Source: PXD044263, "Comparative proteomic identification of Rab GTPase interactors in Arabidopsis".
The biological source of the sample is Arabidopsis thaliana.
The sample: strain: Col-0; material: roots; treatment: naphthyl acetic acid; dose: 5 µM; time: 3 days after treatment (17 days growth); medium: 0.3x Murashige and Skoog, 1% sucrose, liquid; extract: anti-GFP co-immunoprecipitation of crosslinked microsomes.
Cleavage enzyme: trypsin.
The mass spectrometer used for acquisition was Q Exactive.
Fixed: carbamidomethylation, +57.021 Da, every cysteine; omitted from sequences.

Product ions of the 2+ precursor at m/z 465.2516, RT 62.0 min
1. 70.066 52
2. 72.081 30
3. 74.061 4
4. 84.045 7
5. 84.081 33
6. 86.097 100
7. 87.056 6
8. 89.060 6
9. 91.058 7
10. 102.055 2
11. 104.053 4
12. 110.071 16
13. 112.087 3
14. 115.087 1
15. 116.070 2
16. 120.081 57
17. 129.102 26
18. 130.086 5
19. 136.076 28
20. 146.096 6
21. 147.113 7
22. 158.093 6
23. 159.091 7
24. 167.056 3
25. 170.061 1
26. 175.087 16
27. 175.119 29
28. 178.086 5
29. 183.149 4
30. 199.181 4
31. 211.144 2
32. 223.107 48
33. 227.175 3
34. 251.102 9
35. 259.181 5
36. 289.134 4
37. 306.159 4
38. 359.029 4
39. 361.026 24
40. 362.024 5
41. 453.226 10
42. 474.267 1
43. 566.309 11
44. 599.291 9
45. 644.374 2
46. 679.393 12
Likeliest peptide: SYLIFMR (confidence 99%)
Elemental formula: C44H68N10O10S; Share of listed intensity explained: 53%; Bond coverage: 5 of 6; Measured neutral mass: 928.489 Da
Fragment matches:
  86.10 imm. L/I
  104.05 imm. M
  112.09 imm. R-NH3
  120.08 imm. F
  136.08 imm. Y
  158.09 y1-NH3
  175.12 y1
  199.18 LI-CO internal
  223.11 a2
  227.18 LI internal
  251.10 b2
  289.13 y2-NH3
  306.16 y2
  453.23 y3
  566.31 y4
  679.39 y5